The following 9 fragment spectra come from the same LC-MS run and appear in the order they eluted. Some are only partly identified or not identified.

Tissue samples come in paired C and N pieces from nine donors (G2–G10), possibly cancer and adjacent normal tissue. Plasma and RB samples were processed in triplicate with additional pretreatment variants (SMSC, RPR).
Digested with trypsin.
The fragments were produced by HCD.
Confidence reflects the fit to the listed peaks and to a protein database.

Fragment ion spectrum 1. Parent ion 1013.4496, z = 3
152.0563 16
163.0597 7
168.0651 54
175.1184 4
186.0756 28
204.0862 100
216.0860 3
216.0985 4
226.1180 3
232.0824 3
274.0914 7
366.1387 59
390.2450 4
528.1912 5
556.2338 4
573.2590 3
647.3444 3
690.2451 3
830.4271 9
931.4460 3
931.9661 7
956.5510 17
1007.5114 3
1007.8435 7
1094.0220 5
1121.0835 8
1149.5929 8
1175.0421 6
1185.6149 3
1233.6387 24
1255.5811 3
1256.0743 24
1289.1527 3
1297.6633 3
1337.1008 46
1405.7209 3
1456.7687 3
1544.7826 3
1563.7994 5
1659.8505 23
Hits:
  LNGTDPIVAADSKR carrying about 1582 Da of N-glycan of unsettled composition (0.90)
Fragment ions:
152.0563 16 unassigned
163.0597 7 unassigned
168.0651 54 HexNAc-2H2O oxonium
175.1184 4 y1
186.0756 28 HexNAc-H2O oxonium
204.0862 100 HexNAc oxonium
216.0860 3 unassigned
216.0985 4 unassigned
226.1180 3 unassigned
232.0824 3 unassigned
274.0914 7 unassigned
366.1387 59 HexHexNAc oxonium
390.2450 4 y3
528.1912 5 Hex2HexNAc oxonium
556.2338 4 unassigned
573.2590 3 unassigned
647.3444 3 y6
690.2451 3 unassigned
830.4271 9 Y1^2
931.4460 3 unassigned
931.9661 7 Y2^2
956.5510 17 y9
1007.5114 3 unassigned
1007.8435 7 unassigned
1094.0220 5 Y4^2
1121.0835 8 unassigned
1149.5929 8 unassigned
1175.0421 6 Y5^2
1185.6149 3 unassigned
1233.6387 24 unassigned
1255.5811 3 unassigned
1256.0743 24 unassigned
1289.1527 3 unassigned
1297.6633 3 unassigned
1337.1008 46 unassigned
1405.7209 3 unassigned
1456.7687 3 Y0
1544.7826 3 unassigned
1563.7994 5 unassigned
1659.8505 23 Y1

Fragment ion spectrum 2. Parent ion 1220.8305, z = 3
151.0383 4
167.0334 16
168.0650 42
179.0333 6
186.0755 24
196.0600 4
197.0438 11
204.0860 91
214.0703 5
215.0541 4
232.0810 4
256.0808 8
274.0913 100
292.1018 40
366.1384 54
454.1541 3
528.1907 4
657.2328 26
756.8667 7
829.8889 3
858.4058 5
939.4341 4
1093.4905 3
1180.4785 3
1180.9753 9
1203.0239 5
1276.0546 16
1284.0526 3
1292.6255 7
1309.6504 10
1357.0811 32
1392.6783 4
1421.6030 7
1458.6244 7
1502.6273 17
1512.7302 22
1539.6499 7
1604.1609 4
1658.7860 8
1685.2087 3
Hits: none found

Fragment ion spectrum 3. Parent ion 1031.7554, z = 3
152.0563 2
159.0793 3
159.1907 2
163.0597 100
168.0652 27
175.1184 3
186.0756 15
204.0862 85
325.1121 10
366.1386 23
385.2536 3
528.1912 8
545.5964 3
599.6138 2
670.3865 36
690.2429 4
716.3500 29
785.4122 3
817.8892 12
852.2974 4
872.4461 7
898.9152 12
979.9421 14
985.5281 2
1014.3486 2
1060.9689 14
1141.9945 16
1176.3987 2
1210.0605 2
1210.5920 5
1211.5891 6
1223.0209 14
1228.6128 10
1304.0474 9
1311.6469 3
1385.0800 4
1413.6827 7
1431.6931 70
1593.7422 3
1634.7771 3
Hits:
  EN(+1864.63)ISDPTSPLR (0.90)
Fragment ions:
152.0563 2 unassigned
159.0793 3 unassigned
159.1907 2 unassigned
163.0597 100 unassigned
168.0652 27 HexNAc-2H2O oxonium
175.1184 3 y1
186.0756 15 HexNAc-H2O oxonium
204.0862 85 HexNAc oxonium
325.1121 10 unassigned
366.1386 23 HexHexNAc oxonium
385.2536 3 y3
528.1912 8 Hex2HexNAc oxonium
545.5964 3 Y2^3
599.6138 2 Y3^3
670.3865 36 y6
690.2429 4 unassigned
716.3500 29 Y1^2
785.4122 3 y7
817.8892 12 Y2^2
852.2974 4 unassigned
872.4461 7 y8
898.9152 12 Y3^2
979.9421 14 Y4^2
985.5281 2 y9
1014.3486 2 unassigned
1060.9689 14 Y5^2
1141.9945 16 unassigned
1176.3987 2 unassigned
1210.0605 2 unassigned
1210.5920 5 unassigned
1211.5891 6 unassigned
1223.0209 14 unassigned
1228.6128 10 Y0
1304.0474 9 unassigned
1311.6469 3 unassigned
1385.0800 4 unassigned
1413.6827 7 unassigned
1431.6931 70 Y1
1593.7422 3 unassigned
1634.7771 3 Y2

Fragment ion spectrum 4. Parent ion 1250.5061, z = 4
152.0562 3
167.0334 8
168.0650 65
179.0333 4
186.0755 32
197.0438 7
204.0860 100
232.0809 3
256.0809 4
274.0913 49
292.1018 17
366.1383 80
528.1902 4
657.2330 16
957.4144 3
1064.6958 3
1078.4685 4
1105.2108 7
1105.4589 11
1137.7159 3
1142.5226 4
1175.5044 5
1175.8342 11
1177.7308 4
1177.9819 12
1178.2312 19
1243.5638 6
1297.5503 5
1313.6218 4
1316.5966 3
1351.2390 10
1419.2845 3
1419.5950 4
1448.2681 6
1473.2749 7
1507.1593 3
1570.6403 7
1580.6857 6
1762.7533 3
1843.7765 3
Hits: no confident match

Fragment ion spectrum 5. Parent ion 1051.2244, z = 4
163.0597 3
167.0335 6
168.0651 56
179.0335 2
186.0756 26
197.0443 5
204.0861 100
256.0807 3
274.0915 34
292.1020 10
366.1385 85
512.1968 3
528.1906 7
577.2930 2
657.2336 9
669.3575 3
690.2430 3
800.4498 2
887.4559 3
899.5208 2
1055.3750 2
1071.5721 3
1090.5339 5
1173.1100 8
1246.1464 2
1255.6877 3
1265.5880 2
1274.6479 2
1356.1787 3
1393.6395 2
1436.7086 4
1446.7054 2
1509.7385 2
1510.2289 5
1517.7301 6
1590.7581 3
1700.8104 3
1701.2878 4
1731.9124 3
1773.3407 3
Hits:
  SLTQGSLIVGDLAPVN(+2059.73)GTSQGK (0.90)
Fragment ions:
163.0597 3 unassigned
167.0335 6 unassigned
168.0651 56 HexNAc-2H2O oxonium
179.0335 2 unassigned
186.0756 26 HexNAc-H2O oxonium
197.0443 5 unassigned
204.0861 100 HexNAc oxonium
256.0807 3 unassigned
274.0915 34 NeuAc-H2O oxonium
292.1020 10 NeuAc oxonium
366.1385 85 HexHexNAc oxonium
512.1968 3 HexHexNAcFuc oxonium
528.1906 7 Hex2HexNAc oxonium
577.2930 2 y6
657.2336 9 HexHexNAcNeuAc oxonium
669.3575 3 b7-H2O
690.2430 3 unassigned
800.4498 2 b8
887.4559 3 y9
899.5208 2 b9
1055.3750 2 unassigned
1071.5721 3 b11
1090.5339 5 unassigned
1173.1100 8 Y1^2
1246.1464 2 Y1+Fuc^2
1255.6877 3 b13
1265.5880 2 unassigned
1274.6479 2 Y2^2
1356.1787 3 unassigned
1393.6395 2 unassigned
1436.7086 4 Y4^2
1446.7054 2 unassigned
1509.7385 2 unassigned
1510.2289 5 unassigned
1517.7301 6 Y5^2
1590.7581 3 unassigned
1700.8104 3 unassigned
1701.2878 4 unassigned
1731.9124 3 unassigned
1773.3407 3 unassigned

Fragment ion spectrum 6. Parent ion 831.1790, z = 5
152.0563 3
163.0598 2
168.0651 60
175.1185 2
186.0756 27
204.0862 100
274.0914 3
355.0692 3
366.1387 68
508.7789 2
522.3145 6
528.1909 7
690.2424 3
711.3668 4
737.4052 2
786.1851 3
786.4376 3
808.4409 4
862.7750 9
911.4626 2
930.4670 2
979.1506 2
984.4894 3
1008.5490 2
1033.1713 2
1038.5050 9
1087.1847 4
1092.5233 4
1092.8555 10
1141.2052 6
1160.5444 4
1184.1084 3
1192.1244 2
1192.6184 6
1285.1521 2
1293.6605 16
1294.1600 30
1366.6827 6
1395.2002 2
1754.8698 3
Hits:
  LGLSFNSISAVDN(+1768.64)GSLANTPHLR (0.90)
Fragment ions:
152.0563 3 unassigned
163.0598 2 unassigned
168.0651 60 HexNAc-2H2O oxonium
175.1185 2 y1
186.0756 27 HexNAc-H2O oxonium
204.0862 100 HexNAc oxonium
274.0914 3 unassigned
355.0692 3 unassigned
366.1387 68 HexHexNAc oxonium
508.7789 2 unassigned
522.3145 6 y4
528.1909 7 Hex2HexNAc oxonium
690.2424 3 unassigned
711.3668 4 unassigned
737.4052 2 y6
786.1851 3 unassigned
786.4376 3 unassigned
808.4409 4 y7
862.7750 9 Y1^3
911.4626 2 Y1+Fuc^3
930.4670 2 Y2^3
979.1506 2 Y2+Fuc^3
984.4894 3 Y3^3
1008.5490 2 y9
1033.1713 2 unassigned
1038.5050 9 Y4^3
1087.1847 4 unassigned
1092.5233 4 Y5^3
1092.8555 10 Y5^3 M+1
1141.2052 6 unassigned
1160.5444 4 unassigned
1184.1084 3 unassigned
1192.1244 2 Y0^2
1192.6184 6 Y0^2 M+1
1285.1521 2 unassigned
1293.6605 16 Y1^2
1294.1600 30 Y1^2 M+1
1366.6827 6 Y1+Fuc^2
1395.2002 2 Y2^2
1754.8698 3 unassigned

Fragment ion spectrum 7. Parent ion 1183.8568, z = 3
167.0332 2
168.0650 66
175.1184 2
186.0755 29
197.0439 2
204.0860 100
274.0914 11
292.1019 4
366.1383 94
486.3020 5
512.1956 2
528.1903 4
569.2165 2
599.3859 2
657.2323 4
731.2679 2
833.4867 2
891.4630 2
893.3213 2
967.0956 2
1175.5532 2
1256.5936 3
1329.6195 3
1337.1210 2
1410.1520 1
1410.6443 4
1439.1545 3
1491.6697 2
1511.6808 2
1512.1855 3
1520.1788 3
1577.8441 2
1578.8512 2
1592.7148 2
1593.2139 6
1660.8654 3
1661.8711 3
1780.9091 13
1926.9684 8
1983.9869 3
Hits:
  MIENGSLSFLPTLR with an N-glycan of about 1972 Da, composition not settled (0.90)
Fragment ions:
167.0332 2 unassigned
168.0650 66 HexNAc-2H2O oxonium
175.1184 2 y1
186.0755 29 HexNAc-H2O oxonium
197.0439 2 unassigned
204.0860 100 HexNAc oxonium
274.0914 11 unassigned
292.1019 4 unassigned
366.1383 94 HexHexNAc oxonium
486.3020 5 y4
512.1956 2 HexHexNAcFuc oxonium
528.1903 4 Hex2HexNAc oxonium
569.2165 2 unassigned
599.3859 2 y5
657.2323 4 unassigned
731.2679 2 unassigned
833.4867 2 y7
891.4630 2 unassigned
893.3213 2 unassigned
967.0956 2 unassigned
1175.5532 2 unassigned
1256.5936 3 unassigned
1329.6195 3 unassigned
1337.1210 2 unassigned
1410.1520 1 unassigned
1410.6443 4 unassigned
1439.1545 3 unassigned
1491.6697 2 unassigned
1511.6808 2 unassigned
1512.1855 3 unassigned
1520.1788 3 unassigned
1577.8441 2 Y0
1578.8512 2 Y0 M+1
1592.7148 2 unassigned
1593.2139 6 unassigned
1660.8654 3 unassigned
1661.8711 3 unassigned
1780.9091 13 Y1
1926.9684 8 Y1+Fuc
1983.9869 3 Y2

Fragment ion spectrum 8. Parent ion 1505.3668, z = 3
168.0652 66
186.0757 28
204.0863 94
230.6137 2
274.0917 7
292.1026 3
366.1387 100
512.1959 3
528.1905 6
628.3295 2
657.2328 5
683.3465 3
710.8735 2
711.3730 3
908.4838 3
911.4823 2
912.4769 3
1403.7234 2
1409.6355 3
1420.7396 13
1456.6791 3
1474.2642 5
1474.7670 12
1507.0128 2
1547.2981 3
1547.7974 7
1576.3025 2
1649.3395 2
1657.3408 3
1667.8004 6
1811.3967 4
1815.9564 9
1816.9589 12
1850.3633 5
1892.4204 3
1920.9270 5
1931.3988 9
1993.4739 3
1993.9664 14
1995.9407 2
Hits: no confident match

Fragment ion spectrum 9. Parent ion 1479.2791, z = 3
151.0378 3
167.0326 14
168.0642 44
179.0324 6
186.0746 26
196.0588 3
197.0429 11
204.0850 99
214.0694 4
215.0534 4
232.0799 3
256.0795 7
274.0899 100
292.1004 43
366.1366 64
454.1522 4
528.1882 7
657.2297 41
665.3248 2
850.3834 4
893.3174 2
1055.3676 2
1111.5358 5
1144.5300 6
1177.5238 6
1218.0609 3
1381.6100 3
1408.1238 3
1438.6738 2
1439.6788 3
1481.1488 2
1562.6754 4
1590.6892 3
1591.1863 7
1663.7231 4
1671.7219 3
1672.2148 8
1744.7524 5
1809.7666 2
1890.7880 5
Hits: unassigned